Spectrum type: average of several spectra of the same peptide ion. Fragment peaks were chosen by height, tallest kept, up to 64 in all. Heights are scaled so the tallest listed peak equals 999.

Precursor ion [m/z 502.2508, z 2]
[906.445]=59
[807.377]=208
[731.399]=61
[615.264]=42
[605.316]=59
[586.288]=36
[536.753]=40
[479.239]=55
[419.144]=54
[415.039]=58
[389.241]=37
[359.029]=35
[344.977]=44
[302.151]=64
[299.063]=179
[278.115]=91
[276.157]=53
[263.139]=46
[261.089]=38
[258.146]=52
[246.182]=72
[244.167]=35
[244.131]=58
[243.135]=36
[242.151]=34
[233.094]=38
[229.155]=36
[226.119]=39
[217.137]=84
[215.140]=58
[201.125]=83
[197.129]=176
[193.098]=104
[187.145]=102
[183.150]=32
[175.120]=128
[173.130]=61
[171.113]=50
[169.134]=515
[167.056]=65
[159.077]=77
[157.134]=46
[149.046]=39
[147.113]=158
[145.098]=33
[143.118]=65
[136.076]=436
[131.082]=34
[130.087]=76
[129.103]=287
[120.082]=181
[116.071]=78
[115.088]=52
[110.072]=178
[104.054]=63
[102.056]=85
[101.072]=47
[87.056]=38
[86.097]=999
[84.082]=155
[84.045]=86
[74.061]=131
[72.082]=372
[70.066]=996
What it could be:
1. PVSDTDIEK | very high, 99%
Molecular formula: C42H70N10O18; Explained intensity: 60%; Cleavages seen: 6 of 8; Order not shown by the fragments: S3-D4, T5-D6
Assigned peaks:
[906.445]=59 = y8
[807.377]=208 = y7
[731.399]=61 = n/a
[615.264]=42 = b6
[605.316]=59 = y5
[586.288]=36 = n/a
[536.753]=40 = n/a
[479.239]=55 = n/a
[419.144]=54 = internal SDTD
[415.039]=58 = n/a
[389.241]=37 = y3
[359.029]=35 = n/a
[344.977]=44 = n/a
[302.151]=64 = n/a
[299.063]=179 = n/a
[278.115]=91 = n/a
[276.157]=53 = y2
[263.139]=46 = n/a
[261.089]=38 = n/a
[258.146]=52 = y2-18
[246.182]=72 = n/a
[244.167]=35 = n/a
[244.131]=58 = n/a
[243.135]=36 = internal IE
[242.151]=34 = n/a
[233.094]=38 = n/a
[229.155]=36 = n/a
[226.119]=39 = n/a
[217.137]=84 = n/a
[215.140]=58 = internal IE-28
[201.125]=83 = n/a
[197.129]=176 = b2
[193.098]=104 = n/a
[187.145]=102 = n/a
[183.150]=32 = n/a
[175.120]=128 = n/a
[173.130]=61 = n/a
[171.113]=50 = n/a
[169.134]=515 = a2
[167.056]=65 = n/a
[159.077]=77 = n/a
[157.134]=46 = n/a
[149.046]=39 = n/a
[147.113]=158 = y1
[145.098]=33 = n/a
[143.118]=65 = n/a
[136.076]=436 = n/a
[131.082]=34 = n/a
[130.087]=76 = y1-17
[129.103]=287 = y1-18
[120.082]=181 = n/a
[116.071]=78 = n/a
[115.088]=52 = n/a
[110.072]=178 = n/a
[104.054]=63 = n/a
[102.056]=85 = imm E
[101.072]=47 = n/a
[87.056]=38 = n/a
[86.097]=999 = imm L/I
[84.082]=155 = imm K-17
[84.045]=86 = imm E-18
[74.061]=131 = imm T
[72.082]=372 = imm V
[70.066]=996 = imm P

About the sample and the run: This one is from Escherichia coli. Note that fragmentation was by HCD.